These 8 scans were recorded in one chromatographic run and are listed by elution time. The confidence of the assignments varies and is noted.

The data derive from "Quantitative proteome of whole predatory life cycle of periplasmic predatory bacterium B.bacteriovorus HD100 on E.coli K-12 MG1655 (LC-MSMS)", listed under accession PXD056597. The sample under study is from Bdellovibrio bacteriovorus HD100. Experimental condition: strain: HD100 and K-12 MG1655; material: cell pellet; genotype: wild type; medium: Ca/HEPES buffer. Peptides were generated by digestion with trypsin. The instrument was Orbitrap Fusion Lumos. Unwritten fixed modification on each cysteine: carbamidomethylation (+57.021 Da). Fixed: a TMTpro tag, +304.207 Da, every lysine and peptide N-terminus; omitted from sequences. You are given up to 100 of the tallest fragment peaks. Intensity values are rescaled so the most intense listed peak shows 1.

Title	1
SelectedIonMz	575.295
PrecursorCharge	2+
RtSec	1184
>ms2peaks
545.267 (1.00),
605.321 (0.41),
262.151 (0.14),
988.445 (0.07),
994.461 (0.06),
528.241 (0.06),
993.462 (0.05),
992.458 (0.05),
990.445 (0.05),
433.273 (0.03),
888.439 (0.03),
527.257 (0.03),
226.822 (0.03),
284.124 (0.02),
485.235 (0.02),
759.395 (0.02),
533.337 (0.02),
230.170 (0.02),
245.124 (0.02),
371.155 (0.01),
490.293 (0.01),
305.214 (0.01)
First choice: QGDPGESR
Conf.: 99%
Modifications: only the fixed ones
Matched intensity: 83%
Backbone bonds with an ion: 5 of 7
What each peak is:
245.124,y2-NH3
262.151,y2
284.124,internal-PGE
305.214,cleaved tag
371.155,internal-PGES
433.273,b1
490.293,b2
527.257,y5-H2O
528.241,y5-NH3
545.267,y5
605.321,b3
759.395,b5
888.439,b6

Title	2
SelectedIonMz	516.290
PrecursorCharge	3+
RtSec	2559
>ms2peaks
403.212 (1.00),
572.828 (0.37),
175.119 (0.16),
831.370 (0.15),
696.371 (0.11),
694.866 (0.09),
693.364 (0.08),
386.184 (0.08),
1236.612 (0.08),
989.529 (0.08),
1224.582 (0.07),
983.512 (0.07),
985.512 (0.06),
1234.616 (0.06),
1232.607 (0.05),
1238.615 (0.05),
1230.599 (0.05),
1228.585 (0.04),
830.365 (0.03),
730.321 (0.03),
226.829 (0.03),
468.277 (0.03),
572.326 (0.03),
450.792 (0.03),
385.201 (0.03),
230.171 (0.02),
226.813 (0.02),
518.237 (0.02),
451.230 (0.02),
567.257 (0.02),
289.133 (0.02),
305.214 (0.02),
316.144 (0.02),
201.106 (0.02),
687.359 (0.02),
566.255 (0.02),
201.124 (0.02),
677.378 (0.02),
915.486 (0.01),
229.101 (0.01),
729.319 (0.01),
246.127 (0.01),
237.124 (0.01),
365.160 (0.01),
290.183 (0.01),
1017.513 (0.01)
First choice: YKEDPMR
Conf.: 98%
Modifications: only the fixed ones
Matched intensity: 56%
Backbone bonds with an ion: 5 of 6
What each peak is:
175.119,y1
201.106,internal-PM-CO
229.101,internal-PM
289.133,y2-NH3
305.214,cleaved tag
385.201,y3-H2O
386.184,y3-NH3
403.212,y3
450.792,b2^2+
468.277,b1
518.237,y4
572.828,b4^2+
677.378,internal-KED

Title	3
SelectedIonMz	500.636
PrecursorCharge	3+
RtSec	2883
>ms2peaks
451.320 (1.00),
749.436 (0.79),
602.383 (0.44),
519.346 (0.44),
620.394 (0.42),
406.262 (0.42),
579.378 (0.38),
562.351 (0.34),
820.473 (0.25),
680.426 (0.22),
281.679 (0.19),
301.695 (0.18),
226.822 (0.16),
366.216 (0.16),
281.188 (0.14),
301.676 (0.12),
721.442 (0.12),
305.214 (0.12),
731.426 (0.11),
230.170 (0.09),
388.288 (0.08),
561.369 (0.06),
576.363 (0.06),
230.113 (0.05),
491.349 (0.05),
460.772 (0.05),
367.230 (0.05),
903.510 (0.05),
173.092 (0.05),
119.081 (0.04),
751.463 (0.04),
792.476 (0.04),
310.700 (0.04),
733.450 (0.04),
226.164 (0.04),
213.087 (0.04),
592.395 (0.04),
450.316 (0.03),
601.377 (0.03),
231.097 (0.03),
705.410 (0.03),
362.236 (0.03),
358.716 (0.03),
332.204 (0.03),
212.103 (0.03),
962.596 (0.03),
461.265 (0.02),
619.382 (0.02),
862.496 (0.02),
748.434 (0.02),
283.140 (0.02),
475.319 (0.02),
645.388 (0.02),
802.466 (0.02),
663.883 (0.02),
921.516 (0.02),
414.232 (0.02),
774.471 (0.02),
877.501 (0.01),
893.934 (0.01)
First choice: TLTEATQK
Conf.: 99%
Modifications: only the fixed ones
Matched intensity: 79%
Backbone bonds with an ion: 7 of 7
What each peak is:
173.092,internal-AT
212.103,internal-TQ-H2O
213.087,internal-TE-H2O
226.164,y1^2+
230.113,internal-TQ
231.097,internal-TE
281.679,y2-NH3^2+
305.214,cleaved tag
332.204,y3-NH3^2+
367.230,y4-H2O^2+
406.262,b1
451.320,y1
491.349,a2
519.346,b2
561.369,y2-H2O
562.351,y2-NH3
579.378,y2
592.395,a3
602.383,b3-H2O
620.394,b3
680.426,y3
721.442,a4
731.426,b4-H2O
733.450,y4-H2O
749.436,b4
751.463,y4
792.476,a5
802.466,b5-H2O
820.473,b5
862.496,y5-H2O
903.510,b6-H2O
921.516,b6

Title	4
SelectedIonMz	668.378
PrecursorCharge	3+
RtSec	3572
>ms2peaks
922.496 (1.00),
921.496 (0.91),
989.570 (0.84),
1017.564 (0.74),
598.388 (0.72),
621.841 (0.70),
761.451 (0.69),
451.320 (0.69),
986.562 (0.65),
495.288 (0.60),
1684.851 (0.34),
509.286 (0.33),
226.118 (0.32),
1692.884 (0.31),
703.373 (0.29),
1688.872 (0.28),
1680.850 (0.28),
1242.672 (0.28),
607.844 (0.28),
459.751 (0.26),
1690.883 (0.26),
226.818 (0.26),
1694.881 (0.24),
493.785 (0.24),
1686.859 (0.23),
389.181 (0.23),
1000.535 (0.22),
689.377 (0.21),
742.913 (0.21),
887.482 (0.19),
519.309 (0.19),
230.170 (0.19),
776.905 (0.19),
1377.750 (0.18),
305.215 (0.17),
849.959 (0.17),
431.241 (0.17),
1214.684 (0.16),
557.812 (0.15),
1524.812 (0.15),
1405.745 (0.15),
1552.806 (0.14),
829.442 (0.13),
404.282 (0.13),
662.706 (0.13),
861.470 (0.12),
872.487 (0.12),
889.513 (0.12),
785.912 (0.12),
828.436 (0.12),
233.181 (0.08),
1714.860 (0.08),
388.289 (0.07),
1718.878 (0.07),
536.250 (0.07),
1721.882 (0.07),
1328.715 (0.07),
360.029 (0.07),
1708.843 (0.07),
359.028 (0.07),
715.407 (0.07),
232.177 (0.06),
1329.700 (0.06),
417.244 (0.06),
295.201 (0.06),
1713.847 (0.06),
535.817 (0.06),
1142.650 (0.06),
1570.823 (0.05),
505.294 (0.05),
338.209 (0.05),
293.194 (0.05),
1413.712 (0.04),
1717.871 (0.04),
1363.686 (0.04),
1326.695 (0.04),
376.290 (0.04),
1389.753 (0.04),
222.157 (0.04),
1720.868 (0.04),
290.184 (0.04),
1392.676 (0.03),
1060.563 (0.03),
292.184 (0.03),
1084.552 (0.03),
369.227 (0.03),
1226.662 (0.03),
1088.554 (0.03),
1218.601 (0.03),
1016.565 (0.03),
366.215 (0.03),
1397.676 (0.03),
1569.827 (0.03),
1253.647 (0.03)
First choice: VDRGEGVPQYFK
Conf.: 99%
Modifications: only the fixed ones
Matched intensity: 56%
Backbone bonds with an ion: 10 of 11
What each peak is:
226.118,internal-PQ
305.215,cleaved tag
338.209,b3^2+
376.290,a1
389.181,internal-PQY
404.282,b1
431.241,b5^2+
451.320,y1
459.751,b6^2+
493.785,y5^2+
509.286,b7^2+
519.309,b2
536.250,internal-PQYF
557.812,b8^2+
598.388,y2
621.841,b9^2+
662.706,p-NH3^3+
703.373,b10^2+
715.407,b4-NH3
742.913,y10^2+
761.451,y3
776.905,b11^2+
861.470,b5
872.487,y4-NH3
889.513,y4
986.562,y5
989.570,a7
1000.535,b7-NH3
1017.564,b7
1142.650,y7
1214.684,a9
1242.672,b9
1328.715,y9
1377.750,a10
1405.745,b10
1524.812,a11
1552.806,b11

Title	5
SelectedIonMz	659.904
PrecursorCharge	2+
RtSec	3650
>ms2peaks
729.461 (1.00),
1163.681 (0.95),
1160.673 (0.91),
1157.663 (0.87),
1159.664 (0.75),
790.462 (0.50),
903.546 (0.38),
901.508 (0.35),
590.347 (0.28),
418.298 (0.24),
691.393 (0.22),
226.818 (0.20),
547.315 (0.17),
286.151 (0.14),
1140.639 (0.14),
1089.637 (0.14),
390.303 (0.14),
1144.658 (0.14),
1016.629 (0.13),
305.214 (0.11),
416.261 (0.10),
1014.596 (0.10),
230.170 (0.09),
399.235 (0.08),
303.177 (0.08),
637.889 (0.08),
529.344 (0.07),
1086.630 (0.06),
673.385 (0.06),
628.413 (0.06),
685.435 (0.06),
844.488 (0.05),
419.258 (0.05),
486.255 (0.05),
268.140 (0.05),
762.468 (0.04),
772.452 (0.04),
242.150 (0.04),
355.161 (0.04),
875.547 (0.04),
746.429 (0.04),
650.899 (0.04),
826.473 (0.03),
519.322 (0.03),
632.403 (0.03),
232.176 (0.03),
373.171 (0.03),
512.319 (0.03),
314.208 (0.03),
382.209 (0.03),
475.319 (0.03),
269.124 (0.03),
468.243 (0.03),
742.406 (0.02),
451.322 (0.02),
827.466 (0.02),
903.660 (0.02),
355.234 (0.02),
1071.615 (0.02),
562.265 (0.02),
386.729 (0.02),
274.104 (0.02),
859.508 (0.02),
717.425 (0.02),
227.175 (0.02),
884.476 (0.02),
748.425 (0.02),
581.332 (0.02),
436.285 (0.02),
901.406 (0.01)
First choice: IGDTVIIQR
Conf.: 99%
Modifications: only the fixed ones
Matched intensity: 46%
Backbone bonds with an ion: 7 of 8
What each peak is:
227.175,internal-II
242.150,internal-IQ
274.104,internal-GDT
286.151,y2-NH3
303.177,y2
305.214,cleaved tag
314.208,internal-TVI
355.234,internal-IIQ
373.171,internal-GDTV
390.303,a1
399.235,y3-NH3
416.261,y3
418.298,b1
475.319,b2
512.319,y4-NH3
529.344,y4
590.347,b3
628.413,y5
650.899,p-H2O^2+
673.385,b4-H2O
691.393,b4
729.461,y6
762.468,a5
772.452,b5-H2O
790.462,b5
826.473,y7-H2O
827.466,y7-NH3
844.488,y7
875.547,a6
884.476,y8-NH3
901.508,y8
903.546,b6
1016.629,b7

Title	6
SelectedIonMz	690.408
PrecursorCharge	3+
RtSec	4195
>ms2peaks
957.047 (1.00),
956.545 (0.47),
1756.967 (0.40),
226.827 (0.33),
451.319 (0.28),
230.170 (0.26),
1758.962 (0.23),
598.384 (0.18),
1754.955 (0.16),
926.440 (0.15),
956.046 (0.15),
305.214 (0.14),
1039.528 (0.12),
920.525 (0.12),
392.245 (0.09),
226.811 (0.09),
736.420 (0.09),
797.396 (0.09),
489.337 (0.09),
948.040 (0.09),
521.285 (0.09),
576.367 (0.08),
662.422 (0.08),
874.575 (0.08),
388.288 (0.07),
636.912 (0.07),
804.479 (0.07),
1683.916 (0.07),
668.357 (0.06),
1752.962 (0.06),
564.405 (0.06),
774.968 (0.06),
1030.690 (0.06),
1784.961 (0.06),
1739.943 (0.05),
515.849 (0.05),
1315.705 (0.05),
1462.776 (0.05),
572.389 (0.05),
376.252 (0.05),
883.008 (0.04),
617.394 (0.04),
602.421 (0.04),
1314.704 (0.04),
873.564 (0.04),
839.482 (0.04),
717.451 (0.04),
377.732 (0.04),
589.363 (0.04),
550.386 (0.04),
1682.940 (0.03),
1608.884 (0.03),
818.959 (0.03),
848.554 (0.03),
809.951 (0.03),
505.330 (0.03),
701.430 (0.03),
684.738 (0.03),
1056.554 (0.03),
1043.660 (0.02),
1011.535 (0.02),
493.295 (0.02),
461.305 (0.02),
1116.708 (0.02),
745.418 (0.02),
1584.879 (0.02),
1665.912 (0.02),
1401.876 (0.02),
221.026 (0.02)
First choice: SEFEEIKFK
Conf.: 99%
Modifications: only the fixed ones
Matched intensity: 28%
Backbone bonds with an ion: 8 of 8
What each peak is:
305.214,cleaved tag
392.245,b1
451.319,y1
493.295,a2
515.849,y3^2+
521.285,b2
572.389,y4^2+
598.384,y2
636.912,y5^2+
668.357,b3
684.738,p-NH3^3+
701.430,y6^2+
736.420,b7^2+
774.968,y7^2+
797.396,b4
804.479,internal-EEIK
809.951,b8^2+
839.482,y8^2+
926.440,b5
1011.535,a6
1030.690,y3
1039.528,b6
1401.876,y6

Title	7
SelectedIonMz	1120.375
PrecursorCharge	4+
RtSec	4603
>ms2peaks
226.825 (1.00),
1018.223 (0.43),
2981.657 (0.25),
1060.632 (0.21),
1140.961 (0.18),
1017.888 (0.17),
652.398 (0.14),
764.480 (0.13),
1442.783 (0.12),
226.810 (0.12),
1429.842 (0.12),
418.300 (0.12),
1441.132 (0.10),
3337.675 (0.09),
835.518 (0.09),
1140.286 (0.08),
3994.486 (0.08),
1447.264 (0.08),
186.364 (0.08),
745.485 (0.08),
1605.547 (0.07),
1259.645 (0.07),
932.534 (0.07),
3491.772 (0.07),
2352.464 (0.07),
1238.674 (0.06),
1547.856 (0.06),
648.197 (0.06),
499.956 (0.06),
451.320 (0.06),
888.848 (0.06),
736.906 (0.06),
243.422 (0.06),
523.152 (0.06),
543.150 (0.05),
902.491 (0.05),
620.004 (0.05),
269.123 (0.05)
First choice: LAYSYSAQAPLVDEEKEKDPSLAPQALAEK
Conf.: 90%
Modifications: only the fixed ones
Matched intensity: 21%
Backbone bonds with an ion: 9 of 29
What each peak is:
418.300,b1
451.320,y1
652.398,b3
764.480,y4
835.518,y5
902.491,b5
932.534,y17^3+
1060.632,y7
1140.286,b23^3+
1259.645,b9

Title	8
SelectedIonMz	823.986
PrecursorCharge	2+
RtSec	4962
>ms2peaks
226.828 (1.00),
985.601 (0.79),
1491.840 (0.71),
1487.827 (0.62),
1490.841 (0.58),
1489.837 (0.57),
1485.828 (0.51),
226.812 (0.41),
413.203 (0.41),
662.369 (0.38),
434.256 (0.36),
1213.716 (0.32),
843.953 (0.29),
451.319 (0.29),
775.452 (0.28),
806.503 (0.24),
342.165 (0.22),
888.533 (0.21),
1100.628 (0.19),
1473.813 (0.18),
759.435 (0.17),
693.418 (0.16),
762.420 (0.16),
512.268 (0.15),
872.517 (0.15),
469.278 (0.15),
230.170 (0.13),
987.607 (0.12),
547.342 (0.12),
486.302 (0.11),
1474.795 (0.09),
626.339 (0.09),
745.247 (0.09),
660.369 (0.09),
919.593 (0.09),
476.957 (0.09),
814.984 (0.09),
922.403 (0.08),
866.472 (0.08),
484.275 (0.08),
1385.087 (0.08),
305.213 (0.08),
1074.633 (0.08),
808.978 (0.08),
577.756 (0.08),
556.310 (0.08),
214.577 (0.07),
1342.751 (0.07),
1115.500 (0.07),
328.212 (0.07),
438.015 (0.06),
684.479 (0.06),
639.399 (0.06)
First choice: EIDLIVSSPLTR
Conf.: 70%
Alternative assignments: ELDLIVSSPLTR (prob. 30%)
Mass alone cannot separate the I and L versions.
What each peak is, assuming the first:
305.213,cleaved tag
434.256,b1
469.278,y4-NH3
486.302,y4
547.342,b2
556.310,y5-NH3
660.369,y6
662.369,b3
759.435,y7
775.452,b4
814.984,p-H2O^2+
872.517,y8
888.533,b5
985.601,y9
987.607,b6
1074.633,b7
1100.628,y10
1213.716,y11